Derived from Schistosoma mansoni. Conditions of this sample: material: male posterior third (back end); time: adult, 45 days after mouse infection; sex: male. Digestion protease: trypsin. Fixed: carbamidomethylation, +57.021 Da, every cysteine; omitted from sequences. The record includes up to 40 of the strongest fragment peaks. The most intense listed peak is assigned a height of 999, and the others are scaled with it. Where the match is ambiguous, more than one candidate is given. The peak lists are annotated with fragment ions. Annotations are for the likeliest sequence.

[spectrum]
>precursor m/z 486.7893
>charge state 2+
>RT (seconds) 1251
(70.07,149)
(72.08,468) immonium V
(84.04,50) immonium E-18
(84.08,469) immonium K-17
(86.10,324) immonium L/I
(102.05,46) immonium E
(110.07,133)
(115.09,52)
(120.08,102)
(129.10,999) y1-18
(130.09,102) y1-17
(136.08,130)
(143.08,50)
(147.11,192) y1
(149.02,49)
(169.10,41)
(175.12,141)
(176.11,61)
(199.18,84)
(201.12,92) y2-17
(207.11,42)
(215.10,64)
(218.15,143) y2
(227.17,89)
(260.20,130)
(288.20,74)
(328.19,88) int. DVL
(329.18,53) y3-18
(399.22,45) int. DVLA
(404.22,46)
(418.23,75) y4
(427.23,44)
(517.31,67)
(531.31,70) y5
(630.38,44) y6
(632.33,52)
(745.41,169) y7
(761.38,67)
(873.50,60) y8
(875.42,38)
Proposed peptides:
#1 VKDVLAEAK	confident
Calculated mass: 971.5651 Da; Precursor error: -1.1 ppm; Bond coverage: 7 of 8; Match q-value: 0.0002; Neutral mass: 971.564 Da; Order taken from the database: A6-E7